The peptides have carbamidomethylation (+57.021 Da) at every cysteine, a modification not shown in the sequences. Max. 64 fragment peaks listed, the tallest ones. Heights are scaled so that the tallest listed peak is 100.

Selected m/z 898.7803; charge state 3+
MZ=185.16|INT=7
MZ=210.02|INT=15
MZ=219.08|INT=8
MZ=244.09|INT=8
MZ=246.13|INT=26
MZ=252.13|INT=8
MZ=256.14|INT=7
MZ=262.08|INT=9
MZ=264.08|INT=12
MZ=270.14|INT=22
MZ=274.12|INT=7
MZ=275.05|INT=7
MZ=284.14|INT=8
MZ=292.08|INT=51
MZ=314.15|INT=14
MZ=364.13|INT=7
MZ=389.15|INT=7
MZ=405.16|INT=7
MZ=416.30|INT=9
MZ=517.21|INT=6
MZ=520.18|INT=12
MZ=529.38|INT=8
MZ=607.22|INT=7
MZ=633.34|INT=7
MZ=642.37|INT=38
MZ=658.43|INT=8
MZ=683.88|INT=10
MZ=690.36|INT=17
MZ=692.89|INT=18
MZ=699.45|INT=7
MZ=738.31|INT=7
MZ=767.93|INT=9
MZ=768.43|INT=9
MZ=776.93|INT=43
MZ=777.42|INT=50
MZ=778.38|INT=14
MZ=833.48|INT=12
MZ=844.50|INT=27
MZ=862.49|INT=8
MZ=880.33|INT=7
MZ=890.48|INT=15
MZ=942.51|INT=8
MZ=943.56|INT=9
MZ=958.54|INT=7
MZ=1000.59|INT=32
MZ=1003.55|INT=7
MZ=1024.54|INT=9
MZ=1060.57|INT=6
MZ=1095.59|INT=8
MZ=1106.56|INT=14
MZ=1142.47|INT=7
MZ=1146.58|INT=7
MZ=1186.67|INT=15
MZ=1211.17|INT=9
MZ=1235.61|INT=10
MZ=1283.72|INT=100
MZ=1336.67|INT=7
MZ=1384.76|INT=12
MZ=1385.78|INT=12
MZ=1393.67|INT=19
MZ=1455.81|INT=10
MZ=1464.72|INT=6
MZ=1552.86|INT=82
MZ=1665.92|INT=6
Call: MCLDQYSMLPATPWGVWEIIKR
P(correct): 0.99
Could also be: -
PTMs: only the fixed ones
Intensity explained: 70%
Backbone bonds with an ion: 15 of 21
Annotation: int. SM (219.08), int. DQ (244.09), int. CL-CO (246.13), int. PAT-H2O (252.13), int. PW-CO (256.14), a2+ (264.08), int. PAT (270.14), int. CL (274.12), int. PW (284.14), b2+ (292.08), int. CLD (389.15), b3+ (405.16), y3+ (416.30), int. CLDQ (517.21), y4+ (529.38), y10++ (642.37), y5+ (658.43), y11-H2O++ (683.88), y11++ (692.89), y13-H2O++ (767.93), y13-NH3++ (768.43), y13++ (776.93), y14++ (833.48), y6+ (844.50), b7-H2O+ (880.33), y15-NH3++ (890.48), y16++ (942.51), y7+ (943.56), y8+ (1000.59), b9+ (1142.47), y9+ (1186.67), y10+ (1283.72), y11+ (1384.76), y11+ iso1 (1385.78), y12+ (1455.81), y13+ (1552.86), y14+ (1665.92)

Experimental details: Species listed for the study: Homo sapiens and Mus musculus. The proteins were cleaved with trypsin. Acquisition was done on Q Exactive.